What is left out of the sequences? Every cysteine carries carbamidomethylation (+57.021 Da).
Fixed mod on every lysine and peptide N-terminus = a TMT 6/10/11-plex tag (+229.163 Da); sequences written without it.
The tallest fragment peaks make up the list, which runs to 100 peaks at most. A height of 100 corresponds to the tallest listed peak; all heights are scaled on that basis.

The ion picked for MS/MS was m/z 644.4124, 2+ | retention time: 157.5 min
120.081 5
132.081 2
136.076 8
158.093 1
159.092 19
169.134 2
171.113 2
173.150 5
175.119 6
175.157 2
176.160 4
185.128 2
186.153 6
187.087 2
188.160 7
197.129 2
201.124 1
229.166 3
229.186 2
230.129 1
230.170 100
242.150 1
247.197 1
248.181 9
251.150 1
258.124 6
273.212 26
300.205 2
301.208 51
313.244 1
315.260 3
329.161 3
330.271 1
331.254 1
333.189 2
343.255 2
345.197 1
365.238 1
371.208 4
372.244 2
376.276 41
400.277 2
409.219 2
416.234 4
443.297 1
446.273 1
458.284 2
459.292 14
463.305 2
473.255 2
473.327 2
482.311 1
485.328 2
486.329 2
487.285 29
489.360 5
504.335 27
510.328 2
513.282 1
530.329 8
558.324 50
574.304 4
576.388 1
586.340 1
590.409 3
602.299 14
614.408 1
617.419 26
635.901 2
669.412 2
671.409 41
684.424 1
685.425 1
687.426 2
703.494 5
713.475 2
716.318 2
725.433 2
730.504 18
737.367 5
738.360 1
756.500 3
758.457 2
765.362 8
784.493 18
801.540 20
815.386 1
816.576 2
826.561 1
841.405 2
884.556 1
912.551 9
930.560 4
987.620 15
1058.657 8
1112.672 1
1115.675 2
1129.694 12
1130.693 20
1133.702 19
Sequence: AWALLQK (0.99)
Theoretical neutral mass: 1286.8116 Da; Error: -1.1 ppm; Matched intensity: 68%; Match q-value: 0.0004; Protein: Bifunctional coenzyme A synthase (COASY, Q13057); Taxon: Homo sapiens; Observed mass: 1286.810 Da; Order taken from the database: none
Matched peaks: imm(W) (159.092); int(AL) (185.128); int(WA-CO) (230.129); cleaved tag (230.170); int(LQ) (242.150); int(WA) (258.124); a1 (273.212); b1 (301.208); int(WAL) (371.208); y1 (376.276); a2 (459.292); b2 (487.285); y2 (504.335); a3 (530.329); b3 (558.324); y3 (617.419); precursor-NH3++ (635.901); b4 (671.409); y4-NH3 (713.475); y4 (730.504); a5 (756.500); b5 (784.493); y5 (801.540); a6 (884.556); b6 (912.551); y6 (987.620)

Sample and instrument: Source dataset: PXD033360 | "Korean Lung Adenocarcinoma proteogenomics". In terms of species, the sample is from Homo sapiens. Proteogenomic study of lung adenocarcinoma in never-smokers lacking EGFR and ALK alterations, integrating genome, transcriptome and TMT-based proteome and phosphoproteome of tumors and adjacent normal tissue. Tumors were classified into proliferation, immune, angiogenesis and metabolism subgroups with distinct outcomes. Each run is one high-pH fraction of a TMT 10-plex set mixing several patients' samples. Recorded for this sample: material: lung tissue; clinical group: never-smoker lung adenocarcinoma without EGFR or ALK alteration; extract: tryptic peptides, high-pH reversed-phase fraction, global proteome; fraction: 8. Proteolysis was carried out with trypsin. Fragment spectra were generated by HCD and measured on Q Exactive.